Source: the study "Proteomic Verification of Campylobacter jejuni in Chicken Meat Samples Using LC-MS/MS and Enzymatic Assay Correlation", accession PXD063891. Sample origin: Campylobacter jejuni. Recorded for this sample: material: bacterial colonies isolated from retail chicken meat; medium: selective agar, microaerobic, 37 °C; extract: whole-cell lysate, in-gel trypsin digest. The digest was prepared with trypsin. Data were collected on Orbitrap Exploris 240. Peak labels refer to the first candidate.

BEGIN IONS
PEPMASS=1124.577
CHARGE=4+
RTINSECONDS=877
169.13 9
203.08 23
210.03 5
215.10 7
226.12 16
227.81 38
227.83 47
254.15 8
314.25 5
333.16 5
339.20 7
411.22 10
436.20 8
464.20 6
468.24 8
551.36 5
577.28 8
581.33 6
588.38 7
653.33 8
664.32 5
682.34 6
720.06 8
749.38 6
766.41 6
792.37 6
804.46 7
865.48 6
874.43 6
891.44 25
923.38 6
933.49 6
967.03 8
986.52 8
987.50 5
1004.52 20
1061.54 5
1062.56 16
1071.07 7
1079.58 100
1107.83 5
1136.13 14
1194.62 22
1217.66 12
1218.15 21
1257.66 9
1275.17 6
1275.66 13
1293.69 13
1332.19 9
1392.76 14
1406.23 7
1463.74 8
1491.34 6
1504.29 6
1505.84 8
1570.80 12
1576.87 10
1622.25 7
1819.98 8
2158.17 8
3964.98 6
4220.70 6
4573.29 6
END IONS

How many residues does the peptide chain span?
Its length is 40 residues.

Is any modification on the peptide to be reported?
No reportable modification.

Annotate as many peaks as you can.
internal-VD = 215.10 | internal-PQ = 226.12 | internal-GPV = 254.15 | internal-QGF = 333.16 | internal-LPQ = 339.20 | internal-PVVD = 411.22 | a4 = 436.20 | b4 = 464.20 | b5 = 577.28 | y5 = 588.38 | internal-PQINEA = 653.33 | b6 = 664.32 | y19^3 = 720.06 | b7 = 792.37 | y7 = 804.46 | b8-NH3 = 874.43 | b8 = 891.44 | y8 = 933.49 | y17^2 = 967.03 | b9-H2O = 986.52 | b9-NH3 = 987.50 | b9 = 1004.52 | b10 = 1061.54 | y9-H2O = 1062.56 | y19-NH3^2 = 1071.07 | y19^2 = 1079.58 | y20^2 = 1136.13 | y10 = 1194.62 | y21^2 = 1217.66 | y21^2+i = 1218.15 | b12 = 1257.66 | y22^2 = 1275.17 | y11-H2O = 1275.66 | y11 = 1293.69 | y23^2 = 1332.19 | y12 = 1392.76 | y13 = 1505.84 | y14 = 1576.87 | y16 = 1819.98 | y19 = 2158.17 | b36 = 3964.98

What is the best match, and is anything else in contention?
  MQGFISQVLGPVVDVDFNDYLPQINEAIVVNFESEGKKQK (0.99)

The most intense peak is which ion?
m/z 1079.58, ion y19^2, the last 19 residues (PQINEAIVVNFESEGKKQK), charge 2+.

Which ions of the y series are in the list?
y5, y7, y8, y10, y11, y12, y13, y14, y16, y17, y19, y20, y21, y22 and y23.

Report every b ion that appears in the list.
b4, b5, b6, b7, b8, b9, b10, b12 and b36.